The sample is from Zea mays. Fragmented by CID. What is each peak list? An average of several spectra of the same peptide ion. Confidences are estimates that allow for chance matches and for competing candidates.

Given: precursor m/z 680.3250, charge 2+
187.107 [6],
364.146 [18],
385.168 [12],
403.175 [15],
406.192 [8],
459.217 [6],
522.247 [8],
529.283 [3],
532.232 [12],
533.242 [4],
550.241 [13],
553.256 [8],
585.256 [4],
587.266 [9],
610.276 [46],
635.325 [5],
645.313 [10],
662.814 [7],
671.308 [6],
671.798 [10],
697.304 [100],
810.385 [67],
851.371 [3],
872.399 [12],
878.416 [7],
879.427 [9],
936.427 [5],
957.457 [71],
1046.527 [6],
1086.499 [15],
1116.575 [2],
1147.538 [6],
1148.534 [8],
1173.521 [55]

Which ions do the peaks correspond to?
187.107: b2, 364.146: int(SEF), 385.168: b4-H2O, 403.175: b4, 406.192: y4, 522.247: a5, 532.232: b5-H2O, 533.242: b5-H2O isotope, 550.241: b5, 553.256: y5, 587.266: y11^2+, 610.276: y6, 645.313: b6-H2O, 671.308: p-H2O^2+, 671.798: p-NH3^2+, 697.304: y7, 810.385: y8, 936.427: b9-H2O, 957.457: y9, 1086.499: y10, 1173.521: y11

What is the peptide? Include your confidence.
SVSEFLSGFSDGK
ID confidence: 99%
Runners-up: -

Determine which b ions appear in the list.
b2, b4 and b5.

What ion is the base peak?
The peak at m/z 697.304 belongs to y7, i.e. the last 7 residues (SGFSDGK), charge 1+.

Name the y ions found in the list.
y4, y5, y6, y7, y8, y9, y10 and y11.

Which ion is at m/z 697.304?
The m/z 697.304 peak is y7, meaning the last 7 residues (SGFSDGK), charge 1+.